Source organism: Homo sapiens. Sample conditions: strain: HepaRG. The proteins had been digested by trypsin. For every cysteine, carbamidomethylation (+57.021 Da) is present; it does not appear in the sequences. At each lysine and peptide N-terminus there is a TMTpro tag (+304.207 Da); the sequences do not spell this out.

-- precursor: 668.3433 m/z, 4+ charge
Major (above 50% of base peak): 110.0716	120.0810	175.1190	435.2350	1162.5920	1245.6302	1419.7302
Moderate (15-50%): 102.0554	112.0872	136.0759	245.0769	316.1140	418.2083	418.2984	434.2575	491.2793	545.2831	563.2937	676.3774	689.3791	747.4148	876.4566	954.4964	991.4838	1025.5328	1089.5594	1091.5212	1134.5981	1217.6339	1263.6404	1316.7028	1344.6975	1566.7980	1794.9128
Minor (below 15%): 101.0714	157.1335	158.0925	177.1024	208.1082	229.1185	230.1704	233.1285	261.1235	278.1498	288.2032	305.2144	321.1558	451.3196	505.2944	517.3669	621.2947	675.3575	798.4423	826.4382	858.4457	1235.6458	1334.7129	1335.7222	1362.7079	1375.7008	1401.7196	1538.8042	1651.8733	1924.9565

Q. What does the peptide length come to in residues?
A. Residue count: 21.

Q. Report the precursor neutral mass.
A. Result 2669.344 Da; calc: (m/z − 1.00728) × 4.

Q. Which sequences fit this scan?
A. EGPTHQAHTVGFLDEAIQPYR, 0.99

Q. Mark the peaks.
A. imm(Q) (101.0714) | imm(E) (102.0554) | imm(H) (110.0716) | imm(R-NH3) (112.0872) | imm(F) (120.0810) | imm(Y) (136.0759) | y1-NH3 (158.0925) | y1 (175.1190) | int. LD (229.1185) | int. PY-CO (233.1285) | int. DE (245.0769) | int. PY (261.1235) | whole tag (305.2144) | int. DEA (316.1140) | y2-NH3 (321.1558) | y3-NH3 (418.2083) | b1 (434.2575) | y3 (435.2350) | b2 (491.2793) | y4-H2O (545.2831) | y4 (563.2937) | y5 (676.3774) | b4 (689.3791) | y6 (747.4148) | a5 (798.4423) | b5 (826.4382) | y7-H2O (858.4457) | y7 (876.4566) | b6 (954.4964) | y8 (991.4838) | b7 (1025.5328) | a8 (1134.5981) | b8 (1162.5920) | a9 (1235.6458) | b9-H2O (1245.6302) | b9 (1263.6404) | a10 (1334.7129) | a10 isotope (1335.7222) | b10-H2O (1344.6975) | b10 (1362.7079) | b11-H2O (1401.7196) | b11 (1419.7302) | a12 (1538.8042) | b12 (1566.7980) | b14 (1794.9128)